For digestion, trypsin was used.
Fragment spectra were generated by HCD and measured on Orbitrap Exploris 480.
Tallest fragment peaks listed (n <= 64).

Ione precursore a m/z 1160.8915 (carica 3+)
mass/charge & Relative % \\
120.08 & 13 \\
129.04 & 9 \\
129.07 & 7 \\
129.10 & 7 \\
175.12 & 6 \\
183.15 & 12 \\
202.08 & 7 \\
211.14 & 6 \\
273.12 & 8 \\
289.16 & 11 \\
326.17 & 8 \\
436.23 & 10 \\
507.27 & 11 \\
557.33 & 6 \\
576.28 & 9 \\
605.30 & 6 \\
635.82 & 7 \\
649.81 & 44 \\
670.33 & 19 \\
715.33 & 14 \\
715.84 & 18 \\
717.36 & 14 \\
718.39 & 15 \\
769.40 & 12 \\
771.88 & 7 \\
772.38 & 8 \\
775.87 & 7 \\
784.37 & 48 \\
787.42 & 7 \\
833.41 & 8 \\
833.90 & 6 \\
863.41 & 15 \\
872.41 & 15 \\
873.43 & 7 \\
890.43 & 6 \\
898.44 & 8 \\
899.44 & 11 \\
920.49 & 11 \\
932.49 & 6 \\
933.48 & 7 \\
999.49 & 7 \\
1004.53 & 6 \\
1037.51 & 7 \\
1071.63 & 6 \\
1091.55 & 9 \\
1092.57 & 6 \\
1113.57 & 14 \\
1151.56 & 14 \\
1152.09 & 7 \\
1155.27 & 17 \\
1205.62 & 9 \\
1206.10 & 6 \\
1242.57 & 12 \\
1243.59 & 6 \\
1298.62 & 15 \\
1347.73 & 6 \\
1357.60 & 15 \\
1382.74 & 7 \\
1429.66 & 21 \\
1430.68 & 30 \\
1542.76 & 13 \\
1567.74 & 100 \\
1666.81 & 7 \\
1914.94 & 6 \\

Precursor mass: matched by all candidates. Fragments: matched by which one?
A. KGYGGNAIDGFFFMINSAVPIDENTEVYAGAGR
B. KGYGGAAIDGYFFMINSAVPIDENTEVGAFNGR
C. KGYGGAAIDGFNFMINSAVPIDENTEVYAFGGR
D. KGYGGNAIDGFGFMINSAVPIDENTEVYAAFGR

C: KGYGGAAIDGFNFMINSAVPIDENTEVYAFGGR.

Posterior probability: 0.99
Explained peaks: 175.12: y1, 289.16: y3, 436.23: y4, 507.27: y5, 670.33: y6, 769.40: y7, 898.44: y8, 999.49: y9, 1242.57: y11, 1357.60: y12, 1567.74: y14, 784.37: y14++, 1666.81: y15, 833.90: y15++, 605.30: b7, 718.39: b8, 833.41: b9, 890.43: b10, 1037.51: b11, 1151.56: b12, 576.28: b12++, 1298.62: b13, 649.81: b13++, 1429.66: b14, 715.33: b14++, 1542.76: b15, 771.88: b15++, 872.41: b17++, 775.87: y14-NH3++, 863.41: b17-H2O++, 183.15: internal PI-CO, 202.08: internal NS, 211.14: internal PI, 273.12: internal NSA, 326.17: internal PID, 120.08: imm. F, 772.38: b15++ isotope